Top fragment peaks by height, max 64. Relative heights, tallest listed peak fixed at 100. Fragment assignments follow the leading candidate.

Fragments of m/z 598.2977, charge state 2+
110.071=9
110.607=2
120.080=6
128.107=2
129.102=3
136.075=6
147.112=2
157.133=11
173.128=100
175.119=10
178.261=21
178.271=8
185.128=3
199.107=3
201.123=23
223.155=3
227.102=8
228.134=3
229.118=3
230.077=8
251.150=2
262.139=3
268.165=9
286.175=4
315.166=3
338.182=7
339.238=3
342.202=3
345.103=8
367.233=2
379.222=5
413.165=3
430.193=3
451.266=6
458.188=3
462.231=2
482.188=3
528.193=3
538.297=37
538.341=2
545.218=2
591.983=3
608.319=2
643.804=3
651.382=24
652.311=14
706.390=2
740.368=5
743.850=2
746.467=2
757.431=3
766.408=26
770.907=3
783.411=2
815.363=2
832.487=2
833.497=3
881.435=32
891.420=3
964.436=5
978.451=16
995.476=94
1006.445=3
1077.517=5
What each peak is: a(2) at 173.128; y(8) at 995.476; y(4) at 538.297; y(7) at 881.435; y(6) at 766.408; y(5) at 651.382; b(2) at 201.123; y(8)-NH3 at 978.451; y(1) at 175.119; internal-ND at 230.077; internal-NDD at 345.103; y(2) at 338.182; y(3) at 451.266; imm(Y) at 136.075; b(4) at 430.193; internal-LNDD at 458.188; internal-LN at 228.134; b(5)-NH3 at 528.193; internal-DI at 229.118; b(4)-NH3 at 413.165; b(3) at 315.166; b(5) at 545.218
Peptide: SLNDDISLYR 99%
Calculated mass: 1194.5881 Da
Precursor mass error: -6.0 ppm
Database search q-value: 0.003
Precursor neutral mass: 1194.581 Da
Specificity: one end was not made by the enzyme

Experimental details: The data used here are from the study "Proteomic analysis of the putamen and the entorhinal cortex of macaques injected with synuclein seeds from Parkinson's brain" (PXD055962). The sample: organism: Papio (baboon). Proteolysis was carried out with trypsin. Recorded with HCD fragmentation (instrument: Orbitrap Fusion Lumos).